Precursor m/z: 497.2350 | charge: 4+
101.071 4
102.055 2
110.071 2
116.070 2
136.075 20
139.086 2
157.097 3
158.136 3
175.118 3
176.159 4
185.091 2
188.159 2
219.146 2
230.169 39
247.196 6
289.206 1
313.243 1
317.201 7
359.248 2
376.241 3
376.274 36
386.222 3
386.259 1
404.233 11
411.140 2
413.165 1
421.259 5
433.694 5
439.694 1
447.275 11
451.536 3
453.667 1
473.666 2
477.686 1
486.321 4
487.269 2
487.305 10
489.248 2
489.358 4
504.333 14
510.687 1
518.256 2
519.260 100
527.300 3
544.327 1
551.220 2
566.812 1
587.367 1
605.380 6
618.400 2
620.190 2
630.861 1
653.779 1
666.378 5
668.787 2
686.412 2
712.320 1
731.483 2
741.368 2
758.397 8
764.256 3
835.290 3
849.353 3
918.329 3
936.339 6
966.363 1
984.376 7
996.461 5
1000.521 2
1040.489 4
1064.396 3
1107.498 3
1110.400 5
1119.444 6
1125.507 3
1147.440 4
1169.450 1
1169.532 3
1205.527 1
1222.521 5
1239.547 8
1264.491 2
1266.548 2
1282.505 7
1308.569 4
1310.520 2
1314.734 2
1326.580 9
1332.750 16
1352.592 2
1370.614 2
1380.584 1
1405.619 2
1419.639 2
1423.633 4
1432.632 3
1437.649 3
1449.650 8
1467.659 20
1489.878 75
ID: [TMT6plex]-SSDPSNEYYATQK[TMT6plex] plus a calcium ion in place of two protons (+37.947 Da), site not determined
Estimated confidence: 0.90
Organism: Nematostella vectensis
Precursor neutral mass: 1984.911 Da
Interpreted peaks:
* 519.260 = b3
* 230.169 = tag ion
* 376.274 = y1
* 1467.659 = y10
* 136.075 = Imm-Y
* 504.333 = y2
* 404.233 = b2
* 487.305 = y2-NH3
* 1449.650 = y10-H2O
* 984.376 = b7
* 317.201 = b1
* 605.380 = y3
* 1119.444 = a8
* 1147.440 = b8
* 486.321 = y2-H2O
* 101.071 = Imm-Q
* 386.222 = b2-H2O
* 1169.532 = y7
* 157.097 = int(PS-CO)
* 376.241 = a2
* 1370.614 = y9
* 1266.548 = y8-NH3
* 185.091 = int(PS)
* 1352.592 = y9-H2O
* 359.248 = y1-NH3
* 587.367 = y3-H2O
* 289.206 = a1
* 966.363 = b7-H2O

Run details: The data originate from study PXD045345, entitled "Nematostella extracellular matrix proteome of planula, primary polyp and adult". Sampled organism(s): Nematostella vectensis. The protein sample was treated with trypsin for digestion. Measured on Q Exactive.